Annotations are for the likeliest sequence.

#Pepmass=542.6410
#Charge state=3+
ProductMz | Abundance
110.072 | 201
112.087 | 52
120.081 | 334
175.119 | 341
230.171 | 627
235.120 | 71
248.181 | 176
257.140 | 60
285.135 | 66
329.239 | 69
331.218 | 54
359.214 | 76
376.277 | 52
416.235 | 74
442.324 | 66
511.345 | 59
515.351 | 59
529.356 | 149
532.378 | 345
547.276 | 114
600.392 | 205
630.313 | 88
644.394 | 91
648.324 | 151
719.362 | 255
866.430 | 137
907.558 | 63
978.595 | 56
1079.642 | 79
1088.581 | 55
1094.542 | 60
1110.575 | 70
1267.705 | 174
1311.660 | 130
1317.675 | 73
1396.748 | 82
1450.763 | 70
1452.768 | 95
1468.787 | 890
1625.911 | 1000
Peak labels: {"imm R-NH3": 112.09, "imm F": 120.08, "y1": 175.12, "intact tag": 230.17, "b1": 359.21, "b2": 416.24, "y2-NH3": 515.35, "y2": 532.38, "b3": 547.28, "b4-H2O": 630.31, "y3-NH3": 644.39, "b4": 648.32, "b5": 719.36, "b6": 866.43, "y5": 907.56, "y6": 978.60, "y7": 1079.64, "b8": 1094.54, "y9": 1267.71, "prec": 1625.91}
Best hit: (+229.16)-EGMTAFVEK(+229.16)R
Chance of being right: 99%
Also possible: none
Molecular formula: C66[13C]8H122N16[15N]2O20S
Precursor error: -0.1 ppm
Backbone bonds with an ion: 8 of 9
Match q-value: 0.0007
From protein: Enoyl-CoA hydratase, mitochondrial (ECHS1, P30084)
Neutral mass: 1624.901 Da
Stretches of unproven order: V7-E8

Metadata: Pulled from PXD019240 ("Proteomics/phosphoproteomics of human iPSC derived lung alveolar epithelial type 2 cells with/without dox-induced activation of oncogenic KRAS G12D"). Derived from Homo sapiens. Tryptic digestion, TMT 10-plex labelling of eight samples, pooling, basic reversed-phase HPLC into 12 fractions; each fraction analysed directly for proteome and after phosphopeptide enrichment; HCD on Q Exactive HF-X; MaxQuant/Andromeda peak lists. Experimental condition: strain: iPSC line with NKX2-1 GFP and SFTPC tdTomato reporters; material: iPSC-derived alveolar epithelial type 2 cells; genotype: doxycycline-inducible KRAS G12D in AAVS1; extract: whole proteome; tmt mix: doxycycline vs vehicle. Proteins were digested with trypsin. MS/MS acquired on Q Exactive HF-X. Peaks come from MaxQuant's processed lists, in which most multiply charged fragments are given as 1+.